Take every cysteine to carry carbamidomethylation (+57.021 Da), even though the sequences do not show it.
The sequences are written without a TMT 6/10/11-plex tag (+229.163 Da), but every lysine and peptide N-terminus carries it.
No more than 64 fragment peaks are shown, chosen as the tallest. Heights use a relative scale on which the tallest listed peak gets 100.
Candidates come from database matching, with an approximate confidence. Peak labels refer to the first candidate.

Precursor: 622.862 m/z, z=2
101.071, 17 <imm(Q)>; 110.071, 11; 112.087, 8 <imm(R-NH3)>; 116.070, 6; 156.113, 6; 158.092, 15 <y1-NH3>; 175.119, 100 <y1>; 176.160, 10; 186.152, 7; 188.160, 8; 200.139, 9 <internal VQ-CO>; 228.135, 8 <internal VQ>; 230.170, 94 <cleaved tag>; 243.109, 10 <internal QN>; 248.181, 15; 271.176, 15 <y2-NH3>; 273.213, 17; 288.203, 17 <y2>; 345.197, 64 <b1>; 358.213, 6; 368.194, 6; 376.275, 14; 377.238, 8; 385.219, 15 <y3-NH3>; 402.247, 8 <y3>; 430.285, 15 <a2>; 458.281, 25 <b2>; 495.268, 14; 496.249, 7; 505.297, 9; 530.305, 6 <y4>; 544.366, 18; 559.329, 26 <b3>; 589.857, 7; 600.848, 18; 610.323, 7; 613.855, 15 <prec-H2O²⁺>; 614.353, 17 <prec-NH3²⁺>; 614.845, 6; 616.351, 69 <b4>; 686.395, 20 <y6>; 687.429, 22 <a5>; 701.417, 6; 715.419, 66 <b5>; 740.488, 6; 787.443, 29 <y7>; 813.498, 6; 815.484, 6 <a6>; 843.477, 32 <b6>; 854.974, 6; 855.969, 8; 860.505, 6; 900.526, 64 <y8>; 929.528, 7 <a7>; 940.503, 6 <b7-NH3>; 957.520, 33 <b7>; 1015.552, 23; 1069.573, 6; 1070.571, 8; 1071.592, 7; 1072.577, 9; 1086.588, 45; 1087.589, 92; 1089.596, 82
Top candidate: DLTGVQNLR
Certainty: secure
Other candidates: none
Modified residues: only the fixed ones | Formula: C50[13C]4H94N15[15N]O17 | Calculated monoisotopic mass: 1243.7087 Da | Intensity explained: 62% | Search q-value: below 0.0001 | Order not shown by the fragments: none

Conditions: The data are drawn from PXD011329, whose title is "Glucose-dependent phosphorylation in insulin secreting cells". Sample: Rattus norvegicus. Recorded for this sample: strain: INS-1E; material: cell lysate; medium: Krebs-Ringer bicarbonate HEPES buffer; multiplexed conditions: high glucose 16.7 mM and low glucose 2.5 mM at 5, 30 and 60 min. Proteins were subjected to digestion with trypsin. MS used: LTQ Orbitrap Elite.